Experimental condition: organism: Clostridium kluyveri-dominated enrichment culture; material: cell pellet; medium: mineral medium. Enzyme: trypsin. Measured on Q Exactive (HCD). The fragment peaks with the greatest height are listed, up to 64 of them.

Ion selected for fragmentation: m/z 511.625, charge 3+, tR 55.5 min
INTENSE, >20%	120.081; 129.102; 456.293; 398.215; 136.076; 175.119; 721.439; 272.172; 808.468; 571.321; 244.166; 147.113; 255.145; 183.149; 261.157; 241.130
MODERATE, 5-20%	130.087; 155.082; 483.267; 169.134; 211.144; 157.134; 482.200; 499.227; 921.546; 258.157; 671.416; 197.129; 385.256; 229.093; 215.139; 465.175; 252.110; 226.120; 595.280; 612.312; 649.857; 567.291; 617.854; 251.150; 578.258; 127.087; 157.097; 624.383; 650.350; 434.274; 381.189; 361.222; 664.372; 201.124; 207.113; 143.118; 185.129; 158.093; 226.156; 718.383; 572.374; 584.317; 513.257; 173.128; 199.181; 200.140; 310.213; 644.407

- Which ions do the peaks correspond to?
  147.11	y1 +K
261.16	y2 +N
398.22	y3 +H
624.38	y5 +LL
721.44	y6 +P
361.22	y6^2
808.47	y7 +S
921.55	y8 +I
157.10	b2 +VG
499.23	b5 +NNN
612.31	b6 +I
130.09	y1-NH3
381.19	y3-NH3
482.20	b5-NH3
595.28	b6-NH3
129.10	a2
584.32	a6

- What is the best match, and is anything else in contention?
  VGNNNIISPLLHNK (99%)

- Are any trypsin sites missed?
  Count: 0.

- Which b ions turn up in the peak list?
  b2, b5 and b6.

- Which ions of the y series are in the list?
  y1, y2, y3, y5, y6, y7 and y8.

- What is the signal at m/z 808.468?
  Identity of m/z 808.468: y7 - the last 7 residues (SPLLHNK), charge 1+.